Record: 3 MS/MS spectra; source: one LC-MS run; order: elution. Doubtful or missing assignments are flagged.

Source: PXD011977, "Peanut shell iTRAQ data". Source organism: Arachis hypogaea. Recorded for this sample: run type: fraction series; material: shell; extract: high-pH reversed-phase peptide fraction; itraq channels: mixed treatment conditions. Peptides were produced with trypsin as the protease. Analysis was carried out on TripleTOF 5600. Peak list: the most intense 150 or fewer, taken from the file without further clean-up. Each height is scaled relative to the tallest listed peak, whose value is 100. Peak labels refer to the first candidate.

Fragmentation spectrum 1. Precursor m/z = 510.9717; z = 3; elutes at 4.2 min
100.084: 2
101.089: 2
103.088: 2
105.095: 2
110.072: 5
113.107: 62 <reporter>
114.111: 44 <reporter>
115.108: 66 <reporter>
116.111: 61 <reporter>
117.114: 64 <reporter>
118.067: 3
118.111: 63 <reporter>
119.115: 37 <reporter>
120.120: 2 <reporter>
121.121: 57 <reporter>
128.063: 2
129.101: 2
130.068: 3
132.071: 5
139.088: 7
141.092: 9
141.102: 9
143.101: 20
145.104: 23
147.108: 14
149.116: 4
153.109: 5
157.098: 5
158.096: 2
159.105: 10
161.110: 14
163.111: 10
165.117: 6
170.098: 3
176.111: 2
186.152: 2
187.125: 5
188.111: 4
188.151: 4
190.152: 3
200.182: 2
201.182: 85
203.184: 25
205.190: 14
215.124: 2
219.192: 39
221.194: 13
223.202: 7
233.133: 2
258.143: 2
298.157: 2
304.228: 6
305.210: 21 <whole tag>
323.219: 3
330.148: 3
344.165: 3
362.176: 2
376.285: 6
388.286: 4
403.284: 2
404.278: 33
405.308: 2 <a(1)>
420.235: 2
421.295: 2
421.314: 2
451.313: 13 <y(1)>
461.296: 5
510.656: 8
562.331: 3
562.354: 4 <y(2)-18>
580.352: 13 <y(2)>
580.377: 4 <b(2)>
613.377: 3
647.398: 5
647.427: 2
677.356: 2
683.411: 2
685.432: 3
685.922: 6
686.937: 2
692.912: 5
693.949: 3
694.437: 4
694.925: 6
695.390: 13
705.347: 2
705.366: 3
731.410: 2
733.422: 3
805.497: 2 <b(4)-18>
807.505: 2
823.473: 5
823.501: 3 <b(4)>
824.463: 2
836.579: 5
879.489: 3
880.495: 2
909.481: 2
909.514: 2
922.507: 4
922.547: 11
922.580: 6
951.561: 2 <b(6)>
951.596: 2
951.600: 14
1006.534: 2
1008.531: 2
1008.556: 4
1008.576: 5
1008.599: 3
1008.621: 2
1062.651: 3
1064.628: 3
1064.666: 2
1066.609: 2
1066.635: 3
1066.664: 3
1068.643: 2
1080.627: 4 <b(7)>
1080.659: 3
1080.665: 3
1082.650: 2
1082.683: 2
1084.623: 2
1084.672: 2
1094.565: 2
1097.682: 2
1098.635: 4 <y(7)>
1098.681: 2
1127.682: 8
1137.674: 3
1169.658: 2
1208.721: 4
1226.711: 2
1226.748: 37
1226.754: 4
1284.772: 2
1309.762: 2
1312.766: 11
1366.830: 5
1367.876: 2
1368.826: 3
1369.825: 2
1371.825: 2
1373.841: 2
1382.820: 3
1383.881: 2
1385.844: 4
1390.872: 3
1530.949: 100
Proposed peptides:
* K(itraq8)FRSAGEK(itraq8) (confidence 45%)
* (itraq8)-KFRSAGEK(itraq8) (confidence 10%)
* something else (confidence 45%)
Same sequence; the site is what is uncertain.
Neutral mass: 1529.893 Da

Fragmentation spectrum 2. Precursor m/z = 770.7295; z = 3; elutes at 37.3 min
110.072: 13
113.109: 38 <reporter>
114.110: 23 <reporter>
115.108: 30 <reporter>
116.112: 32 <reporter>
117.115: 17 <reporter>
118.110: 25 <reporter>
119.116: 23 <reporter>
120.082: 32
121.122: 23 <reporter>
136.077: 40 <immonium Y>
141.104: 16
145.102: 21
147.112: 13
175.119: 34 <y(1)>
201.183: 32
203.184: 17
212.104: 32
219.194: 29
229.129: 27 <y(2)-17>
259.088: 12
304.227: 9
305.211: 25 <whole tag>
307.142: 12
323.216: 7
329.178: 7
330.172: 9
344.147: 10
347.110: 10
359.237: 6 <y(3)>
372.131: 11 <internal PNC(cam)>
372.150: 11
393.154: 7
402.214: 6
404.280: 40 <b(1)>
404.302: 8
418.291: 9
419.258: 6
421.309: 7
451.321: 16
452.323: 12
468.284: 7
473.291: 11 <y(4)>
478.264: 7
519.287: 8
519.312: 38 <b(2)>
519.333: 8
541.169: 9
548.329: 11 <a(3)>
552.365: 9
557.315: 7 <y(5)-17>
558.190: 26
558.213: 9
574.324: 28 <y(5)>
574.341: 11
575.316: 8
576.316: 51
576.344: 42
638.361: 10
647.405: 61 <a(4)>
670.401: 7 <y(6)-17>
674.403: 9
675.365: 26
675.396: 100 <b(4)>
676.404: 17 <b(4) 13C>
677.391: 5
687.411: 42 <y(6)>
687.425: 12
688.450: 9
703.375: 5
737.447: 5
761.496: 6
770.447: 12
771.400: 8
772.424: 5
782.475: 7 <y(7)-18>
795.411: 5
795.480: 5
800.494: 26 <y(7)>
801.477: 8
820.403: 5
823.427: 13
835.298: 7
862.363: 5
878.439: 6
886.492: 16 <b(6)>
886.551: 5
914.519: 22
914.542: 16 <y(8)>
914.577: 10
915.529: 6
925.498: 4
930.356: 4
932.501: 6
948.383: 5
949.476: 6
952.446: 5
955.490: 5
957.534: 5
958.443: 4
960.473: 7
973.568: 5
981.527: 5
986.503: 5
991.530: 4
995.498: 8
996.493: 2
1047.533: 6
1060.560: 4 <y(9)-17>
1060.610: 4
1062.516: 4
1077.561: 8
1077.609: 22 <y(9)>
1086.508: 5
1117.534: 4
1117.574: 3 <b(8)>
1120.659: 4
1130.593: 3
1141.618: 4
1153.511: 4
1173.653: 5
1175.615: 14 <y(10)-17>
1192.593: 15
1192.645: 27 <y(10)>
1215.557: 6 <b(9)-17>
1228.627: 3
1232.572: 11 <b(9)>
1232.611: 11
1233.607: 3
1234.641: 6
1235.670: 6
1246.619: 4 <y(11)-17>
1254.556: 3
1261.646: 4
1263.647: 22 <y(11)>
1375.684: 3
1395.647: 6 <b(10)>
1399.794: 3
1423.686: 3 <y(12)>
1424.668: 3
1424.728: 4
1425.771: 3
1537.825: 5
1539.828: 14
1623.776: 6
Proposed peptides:
* (itraq8)-VN(deam)GVPNC(cam)ADYNLLTNIAR with an M+1 precursor (confidence 90%)
PTMs: an iTRAQ 8-plex tag on the N-terminus, deamidation on N2 and carbamidomethylation on C7
Calculated monoisotopic mass: 2308.1788 Da
Cleavages seen: 14 of 17
Neutral mass: 2309.167 Da (M+1 peak)
Residues the ladder does not order: G3-V4, P5-N6, I16-A17

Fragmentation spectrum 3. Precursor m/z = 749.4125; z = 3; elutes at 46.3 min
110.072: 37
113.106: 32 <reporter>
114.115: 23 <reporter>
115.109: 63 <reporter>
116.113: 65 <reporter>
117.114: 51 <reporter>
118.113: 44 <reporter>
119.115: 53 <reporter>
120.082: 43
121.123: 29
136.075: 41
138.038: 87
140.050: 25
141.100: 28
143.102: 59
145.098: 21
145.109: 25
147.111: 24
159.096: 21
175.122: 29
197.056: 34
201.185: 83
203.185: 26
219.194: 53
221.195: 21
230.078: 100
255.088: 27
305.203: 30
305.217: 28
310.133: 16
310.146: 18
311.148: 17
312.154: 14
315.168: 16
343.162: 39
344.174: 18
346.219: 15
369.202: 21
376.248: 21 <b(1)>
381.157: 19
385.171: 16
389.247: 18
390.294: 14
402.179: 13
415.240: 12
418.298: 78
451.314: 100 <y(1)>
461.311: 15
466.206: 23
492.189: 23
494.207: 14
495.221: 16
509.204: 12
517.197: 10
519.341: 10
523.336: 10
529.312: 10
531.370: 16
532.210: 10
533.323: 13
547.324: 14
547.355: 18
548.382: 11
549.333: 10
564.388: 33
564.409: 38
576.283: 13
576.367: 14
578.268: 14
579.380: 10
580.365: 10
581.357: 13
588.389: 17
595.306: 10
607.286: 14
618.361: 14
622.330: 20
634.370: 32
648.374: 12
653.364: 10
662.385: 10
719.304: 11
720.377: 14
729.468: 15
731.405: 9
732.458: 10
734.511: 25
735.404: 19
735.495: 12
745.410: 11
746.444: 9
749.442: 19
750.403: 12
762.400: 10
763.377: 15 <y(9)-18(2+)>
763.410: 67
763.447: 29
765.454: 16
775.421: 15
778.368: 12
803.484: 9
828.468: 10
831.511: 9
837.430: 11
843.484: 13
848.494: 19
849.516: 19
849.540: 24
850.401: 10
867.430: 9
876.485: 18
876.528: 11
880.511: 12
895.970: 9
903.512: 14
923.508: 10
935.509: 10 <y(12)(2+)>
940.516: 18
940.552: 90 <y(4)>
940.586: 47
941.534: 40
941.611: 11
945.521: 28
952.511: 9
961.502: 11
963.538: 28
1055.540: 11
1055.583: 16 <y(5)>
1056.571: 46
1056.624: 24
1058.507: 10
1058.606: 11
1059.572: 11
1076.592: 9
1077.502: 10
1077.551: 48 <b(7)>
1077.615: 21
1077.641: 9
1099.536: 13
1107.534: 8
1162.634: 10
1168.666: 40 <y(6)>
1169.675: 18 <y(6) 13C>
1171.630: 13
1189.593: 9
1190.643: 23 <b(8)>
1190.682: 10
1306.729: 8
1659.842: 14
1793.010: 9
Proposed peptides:
* (itraq8)-ALGREDMIDRFWK(itraq8) with an M+1 precursor (confidence 40%)
* something else (confidence 60%)
Neutral mass: 2245.216 Da (M+1 peak)